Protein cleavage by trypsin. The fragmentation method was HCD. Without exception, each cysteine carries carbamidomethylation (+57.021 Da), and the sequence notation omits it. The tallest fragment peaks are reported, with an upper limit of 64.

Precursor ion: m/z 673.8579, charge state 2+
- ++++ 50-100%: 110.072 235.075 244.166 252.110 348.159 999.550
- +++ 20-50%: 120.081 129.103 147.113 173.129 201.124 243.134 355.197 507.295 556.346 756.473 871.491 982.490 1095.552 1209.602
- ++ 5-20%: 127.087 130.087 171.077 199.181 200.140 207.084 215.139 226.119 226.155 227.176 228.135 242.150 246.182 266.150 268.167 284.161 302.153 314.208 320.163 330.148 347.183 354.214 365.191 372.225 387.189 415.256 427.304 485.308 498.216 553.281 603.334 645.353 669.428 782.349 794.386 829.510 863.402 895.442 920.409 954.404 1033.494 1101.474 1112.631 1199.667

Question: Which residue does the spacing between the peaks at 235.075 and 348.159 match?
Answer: The gap comes to 113.084. The residue that fits is leucine or isoleucine (L/I), residue mass 113.084.

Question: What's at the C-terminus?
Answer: Lysine, K.

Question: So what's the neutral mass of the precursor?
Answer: It is 1345.701 Da, since (m/z − 1.00728) × 2 gives that value.

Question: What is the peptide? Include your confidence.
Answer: M[Oxidation]SIQDSLALQPK 90%

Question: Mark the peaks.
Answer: y1 at 147.11 | y2 at 244.17 | y3 at 372.23 | y4 at 485.31 | y5 at 556.35 | y6 at 669.43 | y8 at 871.49 | y9 at 999.55 | y10 at 1112.63 | y11 at 1199.67 | b2 at 235.08 | b3 at 348.16 | y1-H2O at 129.10 | y1-NH3 at 130.09 | y2-H2O at 226.16 | y3-H2O at 354.21 | y3-NH3 at 355.20 | b2-CH4SO at 171.08 | b3-CH4SO at 284.16 | b3-H2O at 330.15 | a3 at 320.16 | internal-DSLA at 387.19
Probably mixed in: HNLSLNDCFVK (2+, m/z 673.83): y2 at 246.18 | b2 at 252.11 | b3 at 365.19 | y4 at 553.28 | y6 at 782.35 | b7 at 794.39 | y9 at 1095.55 | b9 at 1101.47 | y10 at 1209.60